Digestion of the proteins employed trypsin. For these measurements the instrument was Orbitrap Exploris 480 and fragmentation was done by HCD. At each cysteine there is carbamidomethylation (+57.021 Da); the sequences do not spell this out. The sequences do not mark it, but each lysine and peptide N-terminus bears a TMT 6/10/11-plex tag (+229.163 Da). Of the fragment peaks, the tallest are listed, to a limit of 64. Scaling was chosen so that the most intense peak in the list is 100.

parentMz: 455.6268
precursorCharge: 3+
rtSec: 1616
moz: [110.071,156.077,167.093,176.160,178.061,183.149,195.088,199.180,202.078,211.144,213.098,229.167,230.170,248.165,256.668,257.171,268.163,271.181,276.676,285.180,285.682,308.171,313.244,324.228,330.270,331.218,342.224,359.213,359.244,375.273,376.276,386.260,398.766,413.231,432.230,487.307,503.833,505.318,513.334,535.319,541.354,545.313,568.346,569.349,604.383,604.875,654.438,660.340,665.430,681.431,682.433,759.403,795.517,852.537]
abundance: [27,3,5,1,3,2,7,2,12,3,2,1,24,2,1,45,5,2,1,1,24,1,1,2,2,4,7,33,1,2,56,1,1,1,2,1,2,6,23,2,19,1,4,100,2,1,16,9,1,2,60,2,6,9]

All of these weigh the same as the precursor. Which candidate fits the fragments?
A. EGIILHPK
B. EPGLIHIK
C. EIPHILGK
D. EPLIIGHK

The answer is D.

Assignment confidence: very strong, 99%
Marked peaks: H immonium = 110.071; internal GH-CO = 167.093; internal PL-CO = 183.149; internal GH = 195.088; internal PL = 211.144; cleaved tag = 230.170; y2++ = 257.171; y3++ = 285.682; internal IGH = 308.171; internal PLI = 324.228; a1+ = 331.218; y4++ = 342.224; b1+ = 359.213; y1+ = 376.276; y5++ = 398.766; y7++ = 503.833; y2+ = 513.334; a3+ = 541.354; b3+ = 569.349; a4+ = 654.438; y4-H2O+ = 665.430; b4+ = 682.433; b5+ = 795.517; b6+ = 852.537